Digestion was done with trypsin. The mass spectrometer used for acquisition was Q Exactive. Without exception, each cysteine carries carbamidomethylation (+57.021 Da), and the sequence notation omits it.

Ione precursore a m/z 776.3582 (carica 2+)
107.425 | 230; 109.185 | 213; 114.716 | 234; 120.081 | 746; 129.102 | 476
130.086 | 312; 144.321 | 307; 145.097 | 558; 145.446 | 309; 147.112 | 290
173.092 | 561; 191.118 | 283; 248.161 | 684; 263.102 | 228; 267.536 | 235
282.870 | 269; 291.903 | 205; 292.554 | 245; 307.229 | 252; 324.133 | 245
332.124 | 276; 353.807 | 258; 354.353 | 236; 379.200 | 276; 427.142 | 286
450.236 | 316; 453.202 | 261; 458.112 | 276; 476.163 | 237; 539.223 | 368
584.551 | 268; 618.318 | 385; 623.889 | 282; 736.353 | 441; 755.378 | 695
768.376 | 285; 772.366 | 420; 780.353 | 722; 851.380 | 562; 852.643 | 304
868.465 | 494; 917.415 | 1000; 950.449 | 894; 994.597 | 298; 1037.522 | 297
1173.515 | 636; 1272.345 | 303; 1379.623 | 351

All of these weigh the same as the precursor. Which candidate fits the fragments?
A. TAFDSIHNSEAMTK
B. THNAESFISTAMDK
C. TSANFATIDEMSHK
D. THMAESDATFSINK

Answer A: TAFDSIHNSEAMTK. The counts of b and y ions that match are 10 for A, 1 for B, 1 for C and 1 for D.

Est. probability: 99%
What each peak is: 120.08 = immonium F, 129.10 = y(1)-H2O, 130.09 = y(1)-NH3, 145.10 = a(2), 147.11 = y(1), 173.09 = b(2), 248.16 = y(2), 332.12 = int(EAM), 379.20 = y(3), 450.24 = y(4), 772.37 = b(7), 780.35 = y(7), 917.42 = y(8), 1173.52 = b(11), 1379.62 = y(12)